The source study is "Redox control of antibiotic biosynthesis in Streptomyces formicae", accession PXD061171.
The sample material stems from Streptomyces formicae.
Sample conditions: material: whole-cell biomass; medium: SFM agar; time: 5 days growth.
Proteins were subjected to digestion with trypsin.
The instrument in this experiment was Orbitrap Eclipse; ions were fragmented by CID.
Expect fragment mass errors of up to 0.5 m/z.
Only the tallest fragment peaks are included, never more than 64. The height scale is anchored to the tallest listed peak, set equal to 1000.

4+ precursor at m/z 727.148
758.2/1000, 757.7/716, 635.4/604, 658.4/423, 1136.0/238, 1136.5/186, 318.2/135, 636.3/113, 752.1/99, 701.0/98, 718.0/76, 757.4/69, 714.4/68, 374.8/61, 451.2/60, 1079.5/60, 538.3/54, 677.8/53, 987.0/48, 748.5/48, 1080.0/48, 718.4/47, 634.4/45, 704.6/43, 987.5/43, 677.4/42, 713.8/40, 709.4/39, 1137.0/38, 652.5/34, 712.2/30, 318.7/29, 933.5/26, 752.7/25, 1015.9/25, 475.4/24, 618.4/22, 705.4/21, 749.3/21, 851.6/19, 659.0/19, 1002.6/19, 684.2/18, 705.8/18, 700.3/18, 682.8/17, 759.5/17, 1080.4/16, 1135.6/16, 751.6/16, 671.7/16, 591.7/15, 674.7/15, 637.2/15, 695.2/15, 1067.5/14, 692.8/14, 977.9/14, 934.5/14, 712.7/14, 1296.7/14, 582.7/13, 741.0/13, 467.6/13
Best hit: (tmtpro)-AVTQFTDDEDNK(tmtpro)GQLPSK(tmtpro)
Confidence: 0.99
Mods: a TMTpro tag on the N-terminus, a TMTpro tag on K12 and a TMTpro tag on K18
Calculated mass: 2904.5651 Da
Protein match: Leucine-binding protein domain-containing protein (KY5_6467c, A0A291QJ66)
Neutral mass: 2904.563 Da
Order taken from the database: A1-V2, T3-D10, N11-K12, G13-Q14
Interpreted peaks: 318.2 (y3(2+)), 374.8 (y4(2+)), 451.2 (y1), 475.4 (b2), 538.3 (y2), 618.4 (y3-NH3), 635.4 (y3), 636.3 (y3 iso1), 713.8 (b10(2+)), 748.5 (y4), 933.5 (y6), 987.0 (b12(2+)), 1079.5 (b14(2+)), 1136.0 (b15(2+))